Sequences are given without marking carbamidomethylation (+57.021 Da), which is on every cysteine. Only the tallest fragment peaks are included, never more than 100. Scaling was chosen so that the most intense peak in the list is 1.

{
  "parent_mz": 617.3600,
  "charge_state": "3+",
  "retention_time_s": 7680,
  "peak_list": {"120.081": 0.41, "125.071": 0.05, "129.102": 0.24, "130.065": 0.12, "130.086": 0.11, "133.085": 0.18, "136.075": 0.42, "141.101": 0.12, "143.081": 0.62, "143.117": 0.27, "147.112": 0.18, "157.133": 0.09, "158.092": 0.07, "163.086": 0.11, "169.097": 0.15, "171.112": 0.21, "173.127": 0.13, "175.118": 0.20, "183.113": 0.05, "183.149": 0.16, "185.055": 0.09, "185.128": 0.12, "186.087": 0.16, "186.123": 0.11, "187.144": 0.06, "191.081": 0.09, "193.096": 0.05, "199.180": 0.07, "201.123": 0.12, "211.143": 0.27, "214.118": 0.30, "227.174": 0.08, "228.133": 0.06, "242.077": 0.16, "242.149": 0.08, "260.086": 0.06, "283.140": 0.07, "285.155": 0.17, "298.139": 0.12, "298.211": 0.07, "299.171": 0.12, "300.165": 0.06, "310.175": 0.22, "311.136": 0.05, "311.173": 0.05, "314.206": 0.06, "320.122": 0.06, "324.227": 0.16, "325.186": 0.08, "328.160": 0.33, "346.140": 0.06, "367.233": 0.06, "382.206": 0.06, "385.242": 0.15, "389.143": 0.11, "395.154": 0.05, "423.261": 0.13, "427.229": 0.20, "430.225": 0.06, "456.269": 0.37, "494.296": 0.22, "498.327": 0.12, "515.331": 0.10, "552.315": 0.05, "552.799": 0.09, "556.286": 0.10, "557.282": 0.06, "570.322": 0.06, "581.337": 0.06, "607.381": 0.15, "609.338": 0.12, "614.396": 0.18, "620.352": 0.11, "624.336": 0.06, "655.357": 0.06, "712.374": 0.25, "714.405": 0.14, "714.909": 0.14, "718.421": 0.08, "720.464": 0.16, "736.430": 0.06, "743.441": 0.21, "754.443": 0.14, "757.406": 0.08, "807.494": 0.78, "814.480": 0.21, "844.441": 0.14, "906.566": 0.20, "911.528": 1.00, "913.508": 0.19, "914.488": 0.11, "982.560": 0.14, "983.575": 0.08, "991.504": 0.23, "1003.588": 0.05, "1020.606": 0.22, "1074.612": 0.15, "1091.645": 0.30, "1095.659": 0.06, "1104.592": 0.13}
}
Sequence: GLQLSALALAPAEVQVLR via the M+1 peak (strong)
Modifications: none | Monoisotopic mass: 1848.0833 Da | Share of listed intensity explained: 25% | Backbone bonds with an ion: 11 of 17 | Protein's organism: Homo sapiens | Stretches of unproven order: G1-L2, L4-A6, L7-A8, Q15-L17
Peaks accounted for: 143.117 (a2) | 158.092 (y1-NH3) | 171.112 (b2) | 175.118 (y1) | 298.139 (int. PAE) | 298.211 (int. LAL) | 299.171 (b3) | 385.242 (int. LSAL) | 456.269 (y8++) | 515.331 (y4) | 552.315 (b6-H2O) | 570.322 (b6) | 614.396 (y5) | 624.336 (int. PAEVQV) | 736.430 (b8-H2O) | 743.441 (y6) | 754.443 (b8) | 814.480 (y7) | 911.528 (y8) | 982.560 (y9) | 1095.659 (y10)

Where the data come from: Derived from Homo sapiens. The sample was digested using trypsin. These are HCD spectra.